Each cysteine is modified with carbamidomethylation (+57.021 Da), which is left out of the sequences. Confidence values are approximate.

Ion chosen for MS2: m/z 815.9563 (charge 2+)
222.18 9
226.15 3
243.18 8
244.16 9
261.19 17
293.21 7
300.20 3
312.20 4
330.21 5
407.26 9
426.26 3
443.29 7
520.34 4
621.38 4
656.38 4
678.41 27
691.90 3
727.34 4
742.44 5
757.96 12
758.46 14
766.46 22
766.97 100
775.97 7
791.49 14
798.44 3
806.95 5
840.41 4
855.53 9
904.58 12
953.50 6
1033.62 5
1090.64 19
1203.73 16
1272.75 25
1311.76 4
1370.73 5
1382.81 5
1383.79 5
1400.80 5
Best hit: K(+4.03)QS(+79.97)LGELIGTLNAAK(+4.03)
P(correct): 0.99
Also possible: nothing close
Elemental formula: C67H112[2H]8N19O25P | Share of listed intensity explained: 81% | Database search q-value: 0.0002 | Source protein: Triosephosphate isomerase (TPI1, P60174) | Protein's organism: Homo sapiens | Measured neutral mass: 1629.898 Da
Matched peaks: 222.18 [y2], 293.21 [y3], 407.26 [y4], 520.34 [y5], 621.38 [y6], 678.41 [y7], 791.49 [y8], 904.58 [y9], 1033.62 [y10], 1090.64 [y11], 1203.73 [y12], 1370.73 [y13], 261.19 [b2], 727.34 [b6], 953.50 [b8], 1272.75 [y13-H3PO4], 1400.80 [y14-H3PO4], 243.18 [b2-H2O], 244.16 [b2-NH3], 330.21 [b3-H3PO4], 443.29 [b4-H3PO4], 742.44 [b7-H3PO4], 855.53 [b8-H3PO4], 1311.76 [b13-H3PO4], 656.38 [b13-H3PO4²⁺], 1382.81 [b14-H3PO4], 691.90 [b14-H3PO4²⁺], 766.97 [precursor-H3PO4²⁺], 806.95 [precursor-H2O²⁺]

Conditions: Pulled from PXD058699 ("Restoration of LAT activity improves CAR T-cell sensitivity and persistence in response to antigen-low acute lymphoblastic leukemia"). Material from Homo sapiens was analysed. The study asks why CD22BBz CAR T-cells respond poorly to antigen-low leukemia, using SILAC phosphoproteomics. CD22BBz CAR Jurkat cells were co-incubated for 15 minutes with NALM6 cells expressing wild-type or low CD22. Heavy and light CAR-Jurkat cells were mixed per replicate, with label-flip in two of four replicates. Cleavage enzyme: trypsin. Instrument used: Q Exactive HF-X. Fragmentation used: HCD.